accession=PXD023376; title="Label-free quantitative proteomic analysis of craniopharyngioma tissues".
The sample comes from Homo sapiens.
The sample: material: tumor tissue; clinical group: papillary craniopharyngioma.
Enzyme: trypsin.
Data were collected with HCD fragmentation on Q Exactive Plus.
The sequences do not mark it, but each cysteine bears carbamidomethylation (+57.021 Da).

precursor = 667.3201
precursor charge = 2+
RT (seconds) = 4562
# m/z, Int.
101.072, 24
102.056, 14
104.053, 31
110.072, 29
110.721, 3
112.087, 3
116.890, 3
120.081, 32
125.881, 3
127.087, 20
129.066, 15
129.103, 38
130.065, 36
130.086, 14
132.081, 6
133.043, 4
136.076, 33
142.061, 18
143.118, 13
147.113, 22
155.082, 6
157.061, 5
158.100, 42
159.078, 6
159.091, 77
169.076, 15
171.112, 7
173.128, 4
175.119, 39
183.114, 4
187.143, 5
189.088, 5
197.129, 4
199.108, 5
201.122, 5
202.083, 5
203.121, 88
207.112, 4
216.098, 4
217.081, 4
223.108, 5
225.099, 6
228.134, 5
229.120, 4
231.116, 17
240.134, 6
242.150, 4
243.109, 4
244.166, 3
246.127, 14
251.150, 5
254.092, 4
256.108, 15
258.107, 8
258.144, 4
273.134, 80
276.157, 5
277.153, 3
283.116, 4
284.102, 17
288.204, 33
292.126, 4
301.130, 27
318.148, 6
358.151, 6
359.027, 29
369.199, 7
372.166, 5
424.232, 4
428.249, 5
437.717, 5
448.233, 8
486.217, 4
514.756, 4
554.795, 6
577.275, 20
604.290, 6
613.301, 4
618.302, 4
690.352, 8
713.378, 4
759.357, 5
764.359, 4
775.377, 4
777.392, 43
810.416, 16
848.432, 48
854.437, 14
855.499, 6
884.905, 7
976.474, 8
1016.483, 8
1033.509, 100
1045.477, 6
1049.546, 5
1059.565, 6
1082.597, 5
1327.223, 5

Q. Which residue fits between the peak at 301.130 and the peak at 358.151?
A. A residue mass of 57.021, that of glycine (G), matches the observed gap of 57.021.

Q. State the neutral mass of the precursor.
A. It is 1332.626 Da, since (m/z − 1.00728) × 2 gives that value.

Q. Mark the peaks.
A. 175.12 = y1, 288.20 = y2, 448.23 = y3, 577.28 = y4, 690.35 = y5, 777.39 = y6, 848.43 = y7, 1033.51 = y9, 301.13 = b2, 358.15 = b3, 1016.48 = y9-NH3, 283.12 = b2-H2O, 284.10 = b2-NH3, 273.13 = a2, 372.17 = internal WGQ, 101.07 = immonium Q, 102.06 = immonium E, 112.09 = immonium R-NH3, 133.04 = immonium C(cam), 159.09 = immonium W

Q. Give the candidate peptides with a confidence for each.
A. NWGQASLECLR
Reliability: high, 99%
Could also be: none

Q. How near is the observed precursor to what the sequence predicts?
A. Calc. m/z 667.3195, error +0.9 ppm.

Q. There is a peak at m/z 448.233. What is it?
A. The identity of the m/z 448.233 peak is y3: the last 3 residues (CLR), charge 1+.

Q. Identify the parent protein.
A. Macrophage mannose receptor 1 (MRC1, P22897), residues 1255 to 1265.